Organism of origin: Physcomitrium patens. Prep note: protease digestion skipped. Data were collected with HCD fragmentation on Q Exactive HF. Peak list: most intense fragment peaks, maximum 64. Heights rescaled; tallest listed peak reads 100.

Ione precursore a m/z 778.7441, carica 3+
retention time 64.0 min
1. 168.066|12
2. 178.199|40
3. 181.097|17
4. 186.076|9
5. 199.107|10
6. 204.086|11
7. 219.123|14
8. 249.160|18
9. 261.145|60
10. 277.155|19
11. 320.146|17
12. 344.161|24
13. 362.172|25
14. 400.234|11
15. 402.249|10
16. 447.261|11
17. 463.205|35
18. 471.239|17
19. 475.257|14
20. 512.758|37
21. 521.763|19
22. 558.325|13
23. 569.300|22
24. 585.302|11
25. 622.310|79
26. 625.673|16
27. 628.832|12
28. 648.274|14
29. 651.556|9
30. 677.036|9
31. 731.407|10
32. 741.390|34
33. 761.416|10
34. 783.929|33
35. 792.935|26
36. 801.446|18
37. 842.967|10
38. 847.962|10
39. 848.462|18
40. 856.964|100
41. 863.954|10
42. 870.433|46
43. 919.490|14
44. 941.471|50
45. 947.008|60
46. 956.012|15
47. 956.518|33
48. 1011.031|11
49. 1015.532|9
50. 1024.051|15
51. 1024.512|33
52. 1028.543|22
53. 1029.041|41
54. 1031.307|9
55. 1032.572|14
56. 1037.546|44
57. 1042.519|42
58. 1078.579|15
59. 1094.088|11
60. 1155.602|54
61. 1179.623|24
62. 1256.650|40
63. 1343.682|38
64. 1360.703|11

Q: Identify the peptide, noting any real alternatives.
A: (ac)-GVTREGVEATLTSKLQPTYLE
Estimated confidence: 0.99
Close rivals: none

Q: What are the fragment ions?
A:
b2-H2O: 181.097
b2: 199.107
int. YL-CO: 249.160
y2: 261.145
int. YL: 277.155
int. PTY-H2O: 344.161
int. PTY: 362.172
b9^2: 471.239
int. PTYL: 475.257
b10-H2O^2: 512.758
b10^2: 521.763
b11-H2O^2: 569.300
b5: 585.302
y5: 622.310
b12^2: 628.832
b7: 741.390
b15-H2O^2: 783.929
b15^2: 792.935
b16-H2O^2: 847.962
b16-H2O^2 13C: 848.462
b16^2: 856.964
b8: 870.433
b9: 941.471
b18-H2O^2: 947.008
b18^2: 956.012
b18^2 13C: 956.518
b10-H2O: 1024.512
b19-H2O^2: 1028.543
b19-NH3^2: 1029.041
b19^2: 1037.546
b10: 1042.519
y9: 1078.579
b20^2: 1094.088
b11: 1155.602
y10: 1179.623
b12: 1256.650
b13: 1343.682

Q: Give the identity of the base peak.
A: At m/z 856.964: b16^2, corresponding to the first 16 residues (GVTREGVEATLTSKLQ), charge 2+.

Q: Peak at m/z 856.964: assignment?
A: That's b16^2 at m/z 856.964, in other words the first 16 residues (GVTREGVEATLTSKLQ), charge 2+.

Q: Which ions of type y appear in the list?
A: y2, y5, y9 and y10.